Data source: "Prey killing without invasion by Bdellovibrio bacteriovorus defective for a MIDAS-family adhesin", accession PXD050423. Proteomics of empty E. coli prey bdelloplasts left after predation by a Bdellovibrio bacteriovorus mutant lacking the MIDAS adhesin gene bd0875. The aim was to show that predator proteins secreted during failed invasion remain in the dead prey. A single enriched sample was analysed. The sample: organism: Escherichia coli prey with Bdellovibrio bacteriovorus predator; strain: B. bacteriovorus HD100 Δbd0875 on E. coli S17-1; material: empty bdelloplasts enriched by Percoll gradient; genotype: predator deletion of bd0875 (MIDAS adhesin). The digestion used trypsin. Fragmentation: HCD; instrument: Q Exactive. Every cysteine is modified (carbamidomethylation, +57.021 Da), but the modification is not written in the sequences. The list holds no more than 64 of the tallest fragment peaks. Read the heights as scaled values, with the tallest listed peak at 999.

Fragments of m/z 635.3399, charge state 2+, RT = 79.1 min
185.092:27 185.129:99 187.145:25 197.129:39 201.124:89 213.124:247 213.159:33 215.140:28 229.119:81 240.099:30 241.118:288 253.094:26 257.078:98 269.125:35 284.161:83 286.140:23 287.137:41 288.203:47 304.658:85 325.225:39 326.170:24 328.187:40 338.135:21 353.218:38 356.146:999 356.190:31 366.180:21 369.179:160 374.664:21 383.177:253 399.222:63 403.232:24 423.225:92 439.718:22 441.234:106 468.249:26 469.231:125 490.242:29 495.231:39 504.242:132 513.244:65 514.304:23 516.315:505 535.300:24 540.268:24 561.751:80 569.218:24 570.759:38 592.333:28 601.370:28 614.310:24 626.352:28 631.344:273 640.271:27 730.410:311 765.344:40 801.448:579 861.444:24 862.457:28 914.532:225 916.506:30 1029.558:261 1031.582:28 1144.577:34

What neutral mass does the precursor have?
Result 1268.665 Da; calc: (m/z − 1.00728) × 2.

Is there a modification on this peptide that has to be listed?
Yep: an acetaldehyde adduct on the N-terminus.

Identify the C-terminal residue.
Residue: arginine (R).

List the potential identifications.
(+26)-VDDLAVDLVER (prob. 0.90)

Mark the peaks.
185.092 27 ?
185.129 99 internal LA
187.145 25 ?
197.129 39 ?
201.124 89 internal DL-28
213.124 247 a2
213.159 33 internal LV
215.140 28 ?
229.119 81 internal DL
240.099 30 ?
241.118 288 b2
253.094 26 ?
257.078 98 ?
269.125 35 ?
284.161 83 ?
286.140 23 internal AVD
287.137 41 y2-17
288.203 47 ?
304.658 85 ?
325.225 39 ?
326.170 24 ?
328.187 40 internal VDL
338.135 21 b3-18
353.218 38 ?
356.146 999 b3
356.190 31 ?
366.180 21 ?
369.179 160 ?
374.664 21 ?
383.177 253 ?
399.222 63 internal DLAV
403.232 24 y3
423.225 92 ?
439.718 22 ?
441.234 106 a4
468.249 26 ?
469.231 125 b4
490.242 29 ?
495.231 39 ?
504.242 132 ?
513.244 65 ?
514.304 23 ?
516.315 505 y4
535.300 24 ?
540.268 24 b5
561.751 80 ?
569.218 24 ?
570.759 38 ?
592.333 28 ?
601.370 28 ?
614.310 24 y5-17
626.352 28 ?
631.344 273 y5
640.271 27 ?
730.410 311 y6
765.344 40 ?
801.448 579 y7
861.444 24 ?
862.457 28 ?
914.532 225 y8
916.506 30 ?
1029.558 261 y9
1031.582 28 ?
1144.577 34 y10

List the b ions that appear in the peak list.
b2, b3, b4 and b5.

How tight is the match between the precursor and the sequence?
Expected m/z 635.3379; deviation +3.2 ppm.

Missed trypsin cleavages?
Zero missed sites.

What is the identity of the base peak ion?
The peak at m/z 356.146 is the ion b3, which here means the first 3 residues (VDD), charge 1+.